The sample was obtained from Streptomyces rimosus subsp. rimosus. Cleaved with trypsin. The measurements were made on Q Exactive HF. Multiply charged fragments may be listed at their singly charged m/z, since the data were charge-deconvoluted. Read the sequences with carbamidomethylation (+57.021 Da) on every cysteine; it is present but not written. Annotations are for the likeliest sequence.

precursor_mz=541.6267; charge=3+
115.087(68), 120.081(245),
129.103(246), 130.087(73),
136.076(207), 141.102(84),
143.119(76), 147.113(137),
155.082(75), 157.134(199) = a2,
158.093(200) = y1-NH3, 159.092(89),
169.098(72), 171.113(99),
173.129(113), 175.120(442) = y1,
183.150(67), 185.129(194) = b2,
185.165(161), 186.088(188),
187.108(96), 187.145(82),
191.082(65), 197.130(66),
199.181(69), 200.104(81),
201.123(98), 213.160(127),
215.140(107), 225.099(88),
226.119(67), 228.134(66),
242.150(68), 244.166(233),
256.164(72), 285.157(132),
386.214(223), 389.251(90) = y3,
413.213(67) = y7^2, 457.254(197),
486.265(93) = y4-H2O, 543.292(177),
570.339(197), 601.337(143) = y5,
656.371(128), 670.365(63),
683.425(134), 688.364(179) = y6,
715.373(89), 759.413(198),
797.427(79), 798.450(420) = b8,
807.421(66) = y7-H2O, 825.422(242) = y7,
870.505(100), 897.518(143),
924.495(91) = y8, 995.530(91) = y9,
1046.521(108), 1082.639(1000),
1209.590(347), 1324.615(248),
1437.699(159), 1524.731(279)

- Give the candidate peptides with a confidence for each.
  LAQAMLAVHSPDTLR - 0.99

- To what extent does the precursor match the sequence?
  The expected m/z is 541.6276, making the error -1.7 ppm.

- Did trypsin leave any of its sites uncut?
  Missed sites: 0.

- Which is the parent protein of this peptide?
  Holliday junction branch migration complex subunit RuvA (ruvA, A0ABY3ZA72), residues 84 to 98.

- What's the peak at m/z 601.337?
  The ion at m/z 601.337 is y5, corresponding to the last 5 residues (PDTLR), charge 1+.